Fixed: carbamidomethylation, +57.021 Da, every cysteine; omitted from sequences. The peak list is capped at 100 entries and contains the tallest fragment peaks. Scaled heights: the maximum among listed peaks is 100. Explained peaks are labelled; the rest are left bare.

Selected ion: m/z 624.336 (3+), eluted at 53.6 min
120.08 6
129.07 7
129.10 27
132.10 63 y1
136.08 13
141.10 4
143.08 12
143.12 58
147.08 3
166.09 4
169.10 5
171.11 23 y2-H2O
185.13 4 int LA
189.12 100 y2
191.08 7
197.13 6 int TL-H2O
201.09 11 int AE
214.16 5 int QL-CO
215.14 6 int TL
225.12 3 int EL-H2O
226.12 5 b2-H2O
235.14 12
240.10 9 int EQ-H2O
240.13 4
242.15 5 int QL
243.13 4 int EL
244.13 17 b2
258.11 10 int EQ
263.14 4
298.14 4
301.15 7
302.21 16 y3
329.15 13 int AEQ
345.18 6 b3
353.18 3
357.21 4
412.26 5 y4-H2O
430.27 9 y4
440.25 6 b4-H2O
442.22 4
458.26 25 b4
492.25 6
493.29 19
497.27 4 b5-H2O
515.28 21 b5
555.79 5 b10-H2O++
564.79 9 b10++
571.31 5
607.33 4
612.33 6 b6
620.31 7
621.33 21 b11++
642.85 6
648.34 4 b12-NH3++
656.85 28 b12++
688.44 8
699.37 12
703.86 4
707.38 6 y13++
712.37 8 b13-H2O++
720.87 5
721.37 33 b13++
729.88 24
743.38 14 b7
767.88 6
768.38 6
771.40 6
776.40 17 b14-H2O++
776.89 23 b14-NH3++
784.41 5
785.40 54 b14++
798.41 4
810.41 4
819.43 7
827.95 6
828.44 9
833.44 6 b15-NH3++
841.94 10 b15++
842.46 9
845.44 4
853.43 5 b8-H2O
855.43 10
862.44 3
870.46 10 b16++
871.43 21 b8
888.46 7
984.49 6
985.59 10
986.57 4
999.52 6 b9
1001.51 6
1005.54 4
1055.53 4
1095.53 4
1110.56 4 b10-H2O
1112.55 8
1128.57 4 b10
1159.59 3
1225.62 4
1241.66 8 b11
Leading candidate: KDTLGPMQKELAEQLGL
Confidence: 0.99
Also possible: nothing close
Formula: C81H139N21O27S | Intensity explained: 61% | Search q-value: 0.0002 | Species: Homo sapiens | Measured neutral mass: 1869.986 Da | Order not fixed by the main ion series: K1-D2

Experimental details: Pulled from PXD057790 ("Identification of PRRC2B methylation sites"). Organism of origin: Homo sapiens. The sample: strain: HEK 293T; extract: chymotrypsin digest. The digesting enzyme was chymotrypsin. Instrument and fragmentation method: Q Exactive, HCD.